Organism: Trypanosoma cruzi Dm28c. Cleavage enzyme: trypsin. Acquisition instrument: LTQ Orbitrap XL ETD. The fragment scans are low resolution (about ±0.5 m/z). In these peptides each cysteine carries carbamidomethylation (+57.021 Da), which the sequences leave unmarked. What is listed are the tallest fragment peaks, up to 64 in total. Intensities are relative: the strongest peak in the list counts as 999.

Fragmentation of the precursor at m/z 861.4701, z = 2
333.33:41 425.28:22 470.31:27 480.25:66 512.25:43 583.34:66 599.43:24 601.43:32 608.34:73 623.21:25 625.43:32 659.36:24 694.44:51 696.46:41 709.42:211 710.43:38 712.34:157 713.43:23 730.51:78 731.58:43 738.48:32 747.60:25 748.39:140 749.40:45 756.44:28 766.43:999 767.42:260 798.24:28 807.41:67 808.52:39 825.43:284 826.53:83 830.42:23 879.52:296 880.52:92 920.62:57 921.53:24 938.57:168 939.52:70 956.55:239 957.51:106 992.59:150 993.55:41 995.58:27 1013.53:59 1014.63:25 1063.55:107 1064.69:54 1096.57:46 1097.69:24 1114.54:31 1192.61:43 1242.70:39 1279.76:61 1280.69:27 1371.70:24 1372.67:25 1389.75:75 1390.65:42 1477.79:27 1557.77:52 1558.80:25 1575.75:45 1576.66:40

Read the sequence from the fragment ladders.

The 2+ precursor ion, m/z 861.4701, has neutral mass 1720.926 Da.

The y ions, taken from the C-terminus, build up from water plus a proton (19.018):
y 333.33: +314.31 = a gap consistent with K/Q + W
y 480.25: +146.92 = F
y 608.34: +128.09 = K/Q
y 709.42: +101.08 = T
y 766.43: +57.01 = G
y 879.52: +113.09 = L/I
y 992.59: +113.07 = L/I
y 1063.55: +70.96 = A
y 1192.61: +129.06 = E
y 1279.76: +87.15 = S
Between the last y ion and the whole peptide (MH+): 442.17 = a gap of unknown composition

Starting from a proton (1.007), the b series reads from the N-terminus:
b 659.36: +658.35 = a gap of unknown composition
b 730.51: +71.15 = A
b 956.55: +226.04 = a gap consistent with E + P, or L/I + L/I
b 1013.53: +56.98 = G
b 1114.54: +101.01 = T
b 1242.70: +128.16 = K/Q
b 1389.75: +147.05 = F
b 1575.75: +186.00 = a gap consistent with W, or A + D, or E + G, or S + V
How far from the last b ion to MH+ minus water? 128.17 = K/Q

Reading, N- to C-terminus: {442.17}SEALLGT(K/Q)F{186.00}(K/Q) (unresolved stretches are given as masses). I and L are not distinguished.

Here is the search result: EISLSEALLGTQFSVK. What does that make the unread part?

442.17 = EISL (calculated 442.243)
186.00 = SV (calculated 186.100)
Whole peptide: calculated 1720.925 Da, measured 1720.926.

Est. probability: 0.99
Assigned peaks: 333.33 -> y3, 480.25 -> y4, 608.34 -> y5, 709.42 -> y6, 766.43 -> y7, 879.52 -> y8, 992.59 -> y9, 1063.55 -> y10, 1192.61 -> y11, 1279.76 -> y12, 659.36 -> b6, 730.51 -> b7, 956.55 -> b9, 1013.53 -> b10, 1114.54 -> b11, 1242.70 -> b12, 1389.75 -> b13, 1575.75 -> b15, 748.39 -> y7-H2O, 425.28 -> b4-H2O, 512.25 -> b5-H2O, 712.34 -> b7-H2O, 825.43 -> b8-H2O, 938.57 -> b9-H2O, 995.58 -> b10-H2O, 1096.57 -> b11-H2O, 1371.70 -> b13-H2O, 1372.67 -> b13-NH3, 1557.77 -> b15-H2O, 710.43 -> y6 13C, 713.43 -> b7-H2O 13C, 731.58 -> b7 13C, 767.42 -> y7 13C, 826.53 -> b8-H2O 13C, 880.52 -> y8 13C, 939.52 -> b9-H2O 13C, 957.51 -> b9 13C, 993.55 -> y9 13C, 1014.63 -> b10 13C, 1064.69 -> y10 13C, 1097.69 -> b11-H2O 13C, 1280.69 -> y12 13C, 1390.65 -> b13 13C, 1576.66 -> b15 13C